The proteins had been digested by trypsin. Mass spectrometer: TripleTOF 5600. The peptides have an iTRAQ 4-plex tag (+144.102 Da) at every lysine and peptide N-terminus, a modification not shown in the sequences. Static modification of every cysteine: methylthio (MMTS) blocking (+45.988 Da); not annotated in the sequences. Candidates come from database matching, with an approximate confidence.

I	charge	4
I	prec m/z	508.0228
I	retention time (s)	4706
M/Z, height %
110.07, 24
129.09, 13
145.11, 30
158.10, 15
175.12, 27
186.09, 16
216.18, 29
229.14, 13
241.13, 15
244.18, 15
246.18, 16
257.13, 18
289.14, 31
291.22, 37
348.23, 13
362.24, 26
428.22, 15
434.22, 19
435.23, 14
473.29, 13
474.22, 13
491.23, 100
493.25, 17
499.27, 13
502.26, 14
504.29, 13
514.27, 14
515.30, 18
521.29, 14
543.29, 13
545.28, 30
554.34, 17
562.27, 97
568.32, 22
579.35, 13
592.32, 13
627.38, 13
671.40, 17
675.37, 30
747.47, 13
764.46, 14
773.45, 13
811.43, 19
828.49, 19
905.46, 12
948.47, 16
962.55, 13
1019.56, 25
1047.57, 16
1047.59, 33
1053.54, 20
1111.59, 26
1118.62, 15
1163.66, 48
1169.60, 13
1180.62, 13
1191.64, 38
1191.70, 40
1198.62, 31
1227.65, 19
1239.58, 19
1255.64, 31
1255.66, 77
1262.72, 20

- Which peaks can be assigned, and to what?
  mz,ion
175.12,y1
216.18,a1
244.18,b1
289.14,y2-NH3
434.22,y4
474.22,y5-NH3
491.23,y5
562.27,y6
675.37,y7
811.43,y17-NH3++
828.49,b6
1111.59,b9
1180.62,b10-H2O
1198.62,b10
1227.65,a11
1255.66,b11

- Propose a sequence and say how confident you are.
  VM[+15.9949]LRPAPEGSGVIAGGAMR
Probability: 99%

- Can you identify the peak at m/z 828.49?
  What appears at m/z 828.49 is b6, namely the first 6 residues (VMLRPA), charge 1+.

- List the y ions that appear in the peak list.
  y1, y4, y5, y6 and y7.

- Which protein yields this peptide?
  Small ribosomal subunit protein uS5 (rpsE, B5ELZ6), residues 98 to 116.